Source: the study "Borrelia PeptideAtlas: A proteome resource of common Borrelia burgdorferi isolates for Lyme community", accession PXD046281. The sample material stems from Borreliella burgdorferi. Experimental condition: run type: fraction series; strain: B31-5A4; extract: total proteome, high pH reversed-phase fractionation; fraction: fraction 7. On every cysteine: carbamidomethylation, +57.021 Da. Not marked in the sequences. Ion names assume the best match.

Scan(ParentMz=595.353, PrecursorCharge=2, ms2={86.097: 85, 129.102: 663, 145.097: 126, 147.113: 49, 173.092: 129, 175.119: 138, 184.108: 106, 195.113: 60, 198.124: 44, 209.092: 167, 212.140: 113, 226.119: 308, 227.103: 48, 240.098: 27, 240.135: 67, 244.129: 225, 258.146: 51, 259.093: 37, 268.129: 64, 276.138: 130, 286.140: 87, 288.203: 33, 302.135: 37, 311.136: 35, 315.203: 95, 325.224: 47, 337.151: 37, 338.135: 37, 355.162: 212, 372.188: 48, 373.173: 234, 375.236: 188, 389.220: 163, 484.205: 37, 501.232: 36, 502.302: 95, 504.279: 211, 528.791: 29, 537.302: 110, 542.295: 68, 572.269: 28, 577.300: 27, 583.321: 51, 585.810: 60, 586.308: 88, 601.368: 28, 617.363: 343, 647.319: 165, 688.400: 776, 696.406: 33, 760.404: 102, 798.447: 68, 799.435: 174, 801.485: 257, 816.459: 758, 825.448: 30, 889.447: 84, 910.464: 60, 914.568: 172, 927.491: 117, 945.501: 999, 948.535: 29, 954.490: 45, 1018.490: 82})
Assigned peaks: y1 +K at 147.113, y5 at 601.368, y8 +IIS at 914.568, b2 +M[Oxidation]K at 276.138, b3 +I at 389.220, b4 +I at 502.302, b6 +SV at 688.400, b7 +I at 801.485, y1-H2O at 129.102, y2-NH3 at 258.146, b2-CH4SO at 212.140, b3-CH4SO at 325.224, b3-NH3 at 372.188, imm. L/I at 86.097
Ranking: {"M[Oxidation]KIISVINQK": 0.99}
PTMs: oxidation on M1
Residues the ladder does not order: M1-K2, N8-Q9